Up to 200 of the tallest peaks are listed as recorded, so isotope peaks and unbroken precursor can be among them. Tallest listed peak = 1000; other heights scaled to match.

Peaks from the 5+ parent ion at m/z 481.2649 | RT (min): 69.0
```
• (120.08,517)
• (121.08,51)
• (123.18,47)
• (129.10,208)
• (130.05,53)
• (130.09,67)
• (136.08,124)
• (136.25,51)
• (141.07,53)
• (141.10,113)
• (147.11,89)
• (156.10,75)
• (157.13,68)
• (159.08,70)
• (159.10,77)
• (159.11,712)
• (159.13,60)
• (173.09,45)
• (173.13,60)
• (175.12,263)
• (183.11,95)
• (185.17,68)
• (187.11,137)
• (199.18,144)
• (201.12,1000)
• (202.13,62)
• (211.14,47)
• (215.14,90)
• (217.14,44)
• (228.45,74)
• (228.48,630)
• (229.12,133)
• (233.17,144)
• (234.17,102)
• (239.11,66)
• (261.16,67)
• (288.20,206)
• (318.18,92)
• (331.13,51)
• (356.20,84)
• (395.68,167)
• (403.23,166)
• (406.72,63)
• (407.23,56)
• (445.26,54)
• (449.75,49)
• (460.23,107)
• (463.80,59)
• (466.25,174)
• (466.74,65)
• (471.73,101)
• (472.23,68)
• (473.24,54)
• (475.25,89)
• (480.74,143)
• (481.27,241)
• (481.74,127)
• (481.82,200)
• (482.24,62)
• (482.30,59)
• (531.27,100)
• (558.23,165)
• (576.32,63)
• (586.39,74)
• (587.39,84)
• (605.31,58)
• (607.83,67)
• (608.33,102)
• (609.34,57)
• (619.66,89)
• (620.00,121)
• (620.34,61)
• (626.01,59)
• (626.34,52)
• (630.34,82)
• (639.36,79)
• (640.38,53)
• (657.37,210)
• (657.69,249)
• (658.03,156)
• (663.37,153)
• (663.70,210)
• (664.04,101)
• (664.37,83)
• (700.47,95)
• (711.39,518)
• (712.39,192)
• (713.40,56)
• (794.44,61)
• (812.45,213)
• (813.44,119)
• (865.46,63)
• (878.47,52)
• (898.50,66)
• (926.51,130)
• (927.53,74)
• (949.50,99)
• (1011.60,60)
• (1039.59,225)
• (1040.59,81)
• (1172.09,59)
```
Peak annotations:
* 175.12 = y1 +R
* 711.39 = y6
* 356.20 = y6^2+
* 812.45 = y7 +T
* 406.72 = y7^2+
* 949.50 = y8 +H
* 475.25 = y8^2+
* 663.37 = y17^3+
* 229.12 = b2 +DL
* 626.01 = b17^3+
* 794.44 = y7-H2O
* 466.25 = y8-H2O^2+
* 605.31 = b11-H2O^2+
* 201.12 = a2
* 481.27 = parent^5+
* 202.13 = a2 isotope
* 407.23 = y7^2+ isotope
* 466.74 = y8-H2O^2+ isotope
* 626.34 = b17^3+ isotope
* 663.70 = y17^3+ isotope
* 664.04 = y17^3+ 2nd isotope
* 664.37 = y17^3+ 3rd isotope
* 712.39 = y6 isotope
* 713.40 = y6 2nd isotope
Call: DLSVLMDRLPSLLHTPSSHKR
Chance of being right: 0.90
Chemical formula: C104H176N32O31S
Monoisotopic mass: 2401.2900 Da
Precursor mass error: -0.8 ppm
Cleavages seen: 7 of 20
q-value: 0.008
Source protein: Nucleolar pre-ribosomal-associated protein 1 (URB1, O60287)
Species: Homo sapiens
Neutral mass: 2401.288 Da
Residues the ladder does not order: D1-L2, S3-V4, L5-L13, P16-S17, S18-K20

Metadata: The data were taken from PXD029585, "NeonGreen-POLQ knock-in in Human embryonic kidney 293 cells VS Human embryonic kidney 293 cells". Taxonomy: Homo sapiens. Experimental condition: strain: HEK-293T; material: nuclear extract; extract: mNeonGreen-Trap immunoprecipitation. Enzyme used for proteolysis: trypsin. Fragmentation by HCD; spectra measured on Orbitrap Exploris 480.